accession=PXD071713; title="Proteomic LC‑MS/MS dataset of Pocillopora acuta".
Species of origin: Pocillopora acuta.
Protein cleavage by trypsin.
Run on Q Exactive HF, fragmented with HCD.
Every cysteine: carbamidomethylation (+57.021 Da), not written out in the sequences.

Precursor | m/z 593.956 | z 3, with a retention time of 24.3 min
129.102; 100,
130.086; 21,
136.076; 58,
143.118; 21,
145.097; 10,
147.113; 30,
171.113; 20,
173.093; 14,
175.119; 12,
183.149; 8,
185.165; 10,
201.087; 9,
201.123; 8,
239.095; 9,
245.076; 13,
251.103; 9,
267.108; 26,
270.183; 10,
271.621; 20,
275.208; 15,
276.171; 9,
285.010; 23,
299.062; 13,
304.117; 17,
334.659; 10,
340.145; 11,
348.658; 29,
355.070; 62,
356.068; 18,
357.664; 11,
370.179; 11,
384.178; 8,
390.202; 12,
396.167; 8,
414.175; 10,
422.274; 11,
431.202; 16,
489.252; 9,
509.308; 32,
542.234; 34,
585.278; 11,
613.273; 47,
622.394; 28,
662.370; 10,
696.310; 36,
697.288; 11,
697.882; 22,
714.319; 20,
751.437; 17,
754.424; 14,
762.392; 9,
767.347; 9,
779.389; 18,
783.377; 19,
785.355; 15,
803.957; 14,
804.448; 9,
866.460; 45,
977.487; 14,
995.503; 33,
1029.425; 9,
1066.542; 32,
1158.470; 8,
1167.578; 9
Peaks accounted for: y1-H2O at 129.102 | b5 at 613.273 | y7 at 866.460 | b6-H2O at 696.310 | b4 at 542.234 | y8 at 995.503 | y4 at 509.308 | y9 at 1066.542 | y1 at 147.113 | b6-H2O²⁺ at 348.658 | y5 at 622.394 | b2 at 267.108 | y1-NH3 at 130.086 | b6 at 714.319 | b4²⁺ at 271.621 | y6 at 751.437 | y2 at 275.208 | b7 at 785.355 | AT internal at 173.093 | y8-H2O at 977.487 | ED internal at 245.076 | b6²⁺ at 357.664 | b6-NH3 at 697.288 | y3 at 422.274 | a5 at 585.278 | b3 at 414.175 | AT-CO internal at 145.097 | y10 at 1167.578 | AE internal at 201.087 | b7-H2O at 767.347 | y8-H2O²⁺ at 489.252 | b9 at 1029.425 | FK internal at 276.171 | b7-H2O²⁺ at 384.178 | b10 at 1158.470 | LS internal at 201.123 | b3-H2O at 396.167
Sequences that fit: {"HEFQATAEDELSFKK": "99%"}
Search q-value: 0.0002; Neutral mass: 1778.846 Da